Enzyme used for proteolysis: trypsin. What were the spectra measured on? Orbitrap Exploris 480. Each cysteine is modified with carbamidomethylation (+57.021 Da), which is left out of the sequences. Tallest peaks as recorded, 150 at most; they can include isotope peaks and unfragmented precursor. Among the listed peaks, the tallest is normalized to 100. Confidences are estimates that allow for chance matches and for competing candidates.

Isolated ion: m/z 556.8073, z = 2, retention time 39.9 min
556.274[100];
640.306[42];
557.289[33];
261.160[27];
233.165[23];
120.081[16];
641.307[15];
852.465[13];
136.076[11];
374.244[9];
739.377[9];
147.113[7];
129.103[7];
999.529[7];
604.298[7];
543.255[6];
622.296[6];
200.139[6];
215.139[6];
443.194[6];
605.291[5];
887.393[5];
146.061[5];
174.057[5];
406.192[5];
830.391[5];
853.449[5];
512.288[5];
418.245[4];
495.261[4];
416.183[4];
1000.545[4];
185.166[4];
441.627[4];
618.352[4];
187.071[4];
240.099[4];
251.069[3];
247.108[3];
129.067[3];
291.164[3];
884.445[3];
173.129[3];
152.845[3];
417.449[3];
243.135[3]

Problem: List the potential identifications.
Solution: IFLVPHDGSK
ID confidence: very high, 99%

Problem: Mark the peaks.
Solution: y1 at 147.113, y3 at 291.164, y4 at 406.192, y5 at 543.255, y6 at 640.306, y7 at 739.377, y8 at 852.465, y9 at 999.529, b2 at 261.160, b3 at 374.244, y1-H2O at 129.103, y6-H2O at 622.296, a2 at 233.165, immonium F at 120.081, y6 iso1 at 641.307

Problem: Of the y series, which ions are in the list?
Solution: y1, y3, y4, y5, y6, y7, y8 and y9.

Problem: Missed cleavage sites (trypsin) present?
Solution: Missed sites: 0.